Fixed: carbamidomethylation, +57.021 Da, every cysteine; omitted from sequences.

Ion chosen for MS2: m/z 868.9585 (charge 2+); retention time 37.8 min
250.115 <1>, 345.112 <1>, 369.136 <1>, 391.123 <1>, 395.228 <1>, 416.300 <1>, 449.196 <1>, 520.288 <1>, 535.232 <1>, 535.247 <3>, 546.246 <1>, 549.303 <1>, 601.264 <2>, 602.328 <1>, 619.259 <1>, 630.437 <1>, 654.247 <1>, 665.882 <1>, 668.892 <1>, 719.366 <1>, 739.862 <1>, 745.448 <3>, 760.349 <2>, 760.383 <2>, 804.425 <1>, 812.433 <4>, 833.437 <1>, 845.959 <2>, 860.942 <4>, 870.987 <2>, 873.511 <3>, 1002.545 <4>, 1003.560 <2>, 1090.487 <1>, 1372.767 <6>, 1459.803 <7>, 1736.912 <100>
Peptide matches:
#1 NYSGLTVEQDTILRK: 0.99
Modified residues: none
Explained intensity: 78%
Bonds covered: 8 of 14
Precursor neutral mass: 1735.902 Da
Order not fixed by the main ion series: N1-Y2, G4-L5, T6-V7, T11-I12, L13-K15
Ions assigned:
ion	m/z
y3 +LRK	416.300
y5 +TI	630.437
y6 +D	745.448
y7 +Q	873.511
y8 +E	1002.545
y12	1372.767
y13 +S	1459.803
b5	535.247
b6-NH3	619.259
b10-NH3	1090.487
a2	250.115
parent	1736.912

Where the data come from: For digestion, trypsin was used.